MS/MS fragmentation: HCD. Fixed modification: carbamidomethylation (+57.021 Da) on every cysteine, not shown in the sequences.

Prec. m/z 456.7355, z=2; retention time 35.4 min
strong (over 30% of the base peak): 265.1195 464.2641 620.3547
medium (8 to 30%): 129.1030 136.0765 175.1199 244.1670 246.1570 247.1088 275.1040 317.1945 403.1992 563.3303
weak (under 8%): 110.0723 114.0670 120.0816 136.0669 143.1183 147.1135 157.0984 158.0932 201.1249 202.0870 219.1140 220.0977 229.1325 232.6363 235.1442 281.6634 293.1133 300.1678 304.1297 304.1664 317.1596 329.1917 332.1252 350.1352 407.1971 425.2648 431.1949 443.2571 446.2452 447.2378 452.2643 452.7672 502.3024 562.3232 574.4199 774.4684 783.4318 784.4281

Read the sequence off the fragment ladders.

For the precursor at m/z 456.7355 in charge state 2+, the neutral mass is 911.456 Da.

Beginning at water plus a proton (19.018), read the y ions from the C-terminus:
y1 175.1199: +156.1021 = R
y2 246.1570: +71.0371 = A
y3 317.1945: +71.0375 = A
y4 464.2641: +147.0696 = F
y5 563.3303: +99.0662 = V
y6 620.3547: +57.0244 = G
Step from the final y ion to the whole peptide (MH+): 292.11 = a mass that would fit E + Y

b ions in order from the N-terminus, measured from a proton (1.007):
b2 293.1133: +292.1060 = a mass that would fit E + Y
b3 350.1352: +57.0219 = G

These singly charged ions give only part of the sequence: {292.1060}GVFAAR.

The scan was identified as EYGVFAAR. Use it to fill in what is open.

The gap of 292.1060 is EY, calculated 292.106.
Total: 911.450 Da calculated, 911.456 Da from the precursor.

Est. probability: 99%
Peak annotations: 175.1199 (y1), 246.1570 (y2), 317.1945 (y3), 464.2641 (y4), 232.6363 (y4(2+)), 563.3303 (y5), 620.3547 (y6), 293.1133 (b2), 350.1352 (b3), 158.0932 (y1-NH3), 229.1325 (y2-NH3), 300.1678 (y3-NH3), 447.2378 (y4-NH3), 275.1040 (b2-H2O), 332.1252 (b3-H2O), 431.1949 (b4-H2O), 265.1195 (a2), 129.1030 (int(GV-CO)), 157.0984 (int(GV)), 219.1140 (int(FA)), 304.1664 (int(GVF)), 120.0816 (imm F), 136.0765 (imm Y)